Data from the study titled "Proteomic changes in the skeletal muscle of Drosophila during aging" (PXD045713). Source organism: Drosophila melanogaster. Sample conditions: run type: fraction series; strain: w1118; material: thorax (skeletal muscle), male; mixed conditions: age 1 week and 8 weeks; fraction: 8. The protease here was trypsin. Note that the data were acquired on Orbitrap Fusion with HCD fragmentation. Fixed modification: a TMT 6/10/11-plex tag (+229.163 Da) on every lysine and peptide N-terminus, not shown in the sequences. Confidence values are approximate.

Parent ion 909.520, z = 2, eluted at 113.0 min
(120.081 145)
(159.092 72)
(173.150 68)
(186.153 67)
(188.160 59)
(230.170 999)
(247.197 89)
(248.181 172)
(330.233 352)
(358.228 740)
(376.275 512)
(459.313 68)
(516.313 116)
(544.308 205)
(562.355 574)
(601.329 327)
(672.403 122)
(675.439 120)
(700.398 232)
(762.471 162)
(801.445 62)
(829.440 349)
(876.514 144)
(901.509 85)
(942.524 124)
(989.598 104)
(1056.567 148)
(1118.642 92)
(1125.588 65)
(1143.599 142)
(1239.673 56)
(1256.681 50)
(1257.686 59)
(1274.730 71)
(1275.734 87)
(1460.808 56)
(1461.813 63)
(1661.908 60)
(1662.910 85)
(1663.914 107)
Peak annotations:
m/z 376.275: y1
m/z 562.355: y2
m/z 675.439: y3
m/z 762.471: y4
m/z 876.514: y5
m/z 989.598: y6
m/z 1118.642: y7
m/z 1274.730: y9
m/z 1460.808: y10
m/z 358.228: b1
m/z 544.308: b2
m/z 601.329: b3
m/z 700.398: b4
m/z 829.440: b5
m/z 942.524: b6
m/z 1056.567: b7
m/z 1143.599: b8
m/z 1256.681: b9
m/z 1125.588: b8-H2O
m/z 330.233: a1
m/z 516.313: a2
m/z 672.403: a4
m/z 801.445: a5
m/z 159.092: W immonium
m/z 230.170: whole tag
m/z 1257.686: b9 M+1
m/z 1275.734: y9 M+1
m/z 1461.813: y10 M+1
Top hit: QWGVELNSIWK
Confidence in the match: 99%
Mods: only the fixed ones
Matched intensity: 85%
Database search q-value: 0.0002